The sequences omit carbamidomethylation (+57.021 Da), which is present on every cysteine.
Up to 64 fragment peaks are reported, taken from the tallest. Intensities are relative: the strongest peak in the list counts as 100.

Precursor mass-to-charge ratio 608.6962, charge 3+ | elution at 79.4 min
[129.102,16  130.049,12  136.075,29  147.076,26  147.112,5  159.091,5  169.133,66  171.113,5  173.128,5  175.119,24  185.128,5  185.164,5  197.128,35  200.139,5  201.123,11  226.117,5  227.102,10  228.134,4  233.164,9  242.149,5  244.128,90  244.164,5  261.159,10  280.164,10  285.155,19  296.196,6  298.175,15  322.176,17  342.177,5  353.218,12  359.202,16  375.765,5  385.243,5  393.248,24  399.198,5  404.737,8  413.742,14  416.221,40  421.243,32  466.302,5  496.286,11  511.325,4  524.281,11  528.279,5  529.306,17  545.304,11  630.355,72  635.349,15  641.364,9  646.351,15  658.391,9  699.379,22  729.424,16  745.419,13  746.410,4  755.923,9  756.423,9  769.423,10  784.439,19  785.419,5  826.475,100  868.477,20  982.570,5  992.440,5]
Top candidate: LGNLLFIAGVPVTLGPSR
Certainty: very high, 99%
PTMs: none | Elemental formula: C85H142N22O22 | Calculated mass: 1823.0669 Da | Matched intensity: 40% | Cleavages seen: 12 of 17 | Protein's organism: Phaeodactylum tricornutum | Measured neutral mass: 1823.067 Da
Peak identities: b2+ at 171.113; y1+ at 175.119; internal AGV at 228.134; internal IAG at 242.149; internal PVT-H2O at 280.164; b3+ at 285.155; internal VPV at 296.196; internal PVT at 298.175; y3-NH3+ at 342.177; internal GVPV at 353.218; y3+ at 359.202; y4-NH3+ at 399.198; y8-H2O++ at 404.737; y8++ at 413.742; y4+ at 416.221; b5+ at 511.325; y5+ at 529.306; y6+ at 630.355; b6-NH3+ at 641.364; b6+ at 658.391; y7+ at 729.424; y8+ at 826.475; y10+ at 982.570

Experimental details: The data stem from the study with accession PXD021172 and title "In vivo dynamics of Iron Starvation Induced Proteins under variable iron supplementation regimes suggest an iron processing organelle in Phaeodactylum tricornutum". This one is from Phaeodactylum tricornutum. Sample conditions: material: cells. The protease here was trypsin. For these measurements the instrument was Q Exactive Plus.